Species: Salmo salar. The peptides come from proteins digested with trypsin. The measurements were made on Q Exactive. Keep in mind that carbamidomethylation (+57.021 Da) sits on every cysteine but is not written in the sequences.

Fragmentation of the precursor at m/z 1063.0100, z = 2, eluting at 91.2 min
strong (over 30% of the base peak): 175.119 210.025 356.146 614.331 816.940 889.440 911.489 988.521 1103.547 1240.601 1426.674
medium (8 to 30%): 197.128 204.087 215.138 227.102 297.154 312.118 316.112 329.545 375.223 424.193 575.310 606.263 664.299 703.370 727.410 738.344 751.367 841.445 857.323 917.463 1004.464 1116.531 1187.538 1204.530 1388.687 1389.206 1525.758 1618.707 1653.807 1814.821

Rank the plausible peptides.
TNQQGAVWHDFNLPNLDR [99%]

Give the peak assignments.
* 175.119 = y1
* 614.331 = y5
* 727.410 = y6
* 841.445 = y7
* 988.521 = y8
* 1103.547 = y9
* 1240.601 = y10
* 1426.674 = y11
* 1525.758 = y12
* 1653.807 = y14
* 1004.464 = b9-H2O

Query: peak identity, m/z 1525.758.
For m/z 1525.758, the assignment is y12: the last 12 residues (VWHDFNLPNLDR), charge 1+.

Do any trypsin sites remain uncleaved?
Zero missed sites.

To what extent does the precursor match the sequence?
Against the calculated m/z of 1063.0141, the error is -3.9 ppm.

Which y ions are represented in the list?
y1, y5, y6, y7, y8, y9, y10, y11, y12 and y14.